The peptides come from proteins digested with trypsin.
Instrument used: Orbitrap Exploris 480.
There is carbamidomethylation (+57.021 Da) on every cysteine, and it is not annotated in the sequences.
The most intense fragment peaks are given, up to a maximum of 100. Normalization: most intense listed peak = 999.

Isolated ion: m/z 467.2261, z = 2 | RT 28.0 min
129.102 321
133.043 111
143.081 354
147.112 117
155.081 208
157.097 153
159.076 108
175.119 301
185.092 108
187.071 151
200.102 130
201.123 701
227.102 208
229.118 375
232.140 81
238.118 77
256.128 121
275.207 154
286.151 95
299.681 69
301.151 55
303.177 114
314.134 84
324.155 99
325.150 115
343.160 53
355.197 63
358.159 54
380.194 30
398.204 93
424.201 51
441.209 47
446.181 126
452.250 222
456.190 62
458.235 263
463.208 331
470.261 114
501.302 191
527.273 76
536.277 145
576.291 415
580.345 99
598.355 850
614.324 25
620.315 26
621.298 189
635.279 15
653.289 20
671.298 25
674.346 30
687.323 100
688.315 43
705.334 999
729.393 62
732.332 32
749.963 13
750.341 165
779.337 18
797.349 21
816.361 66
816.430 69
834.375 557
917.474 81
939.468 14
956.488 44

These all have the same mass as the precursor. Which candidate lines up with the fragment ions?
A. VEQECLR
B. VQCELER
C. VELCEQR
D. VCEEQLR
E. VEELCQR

E, that is, VEELCQR. The matched b and y ions number 4 for A, 2 for B, 5 for C, 3 for D and 8 for E.

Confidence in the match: confident
Ions assigned: 175.119 y1, 303.177 y2, 463.208 y3, 576.291 y4, 705.334 y5, 834.375 y6, 229.118 b2, 358.159 b3, 286.151 y2-17, 446.181 y3-17, 687.323 y5-18, 816.361 y6-18, 201.123 a2, 133.043 imm(C(cam))
Likely co-fragmented peptide: AAGEPGTSMPPEKK [z=3] - 143.081 b2, 147.112 y1, 200.102 b3, 275.207 y2, 501.302 y4, 598.355 y5, 671.298 b8, 729.393 y6, 816.430 y7, 917.474 y8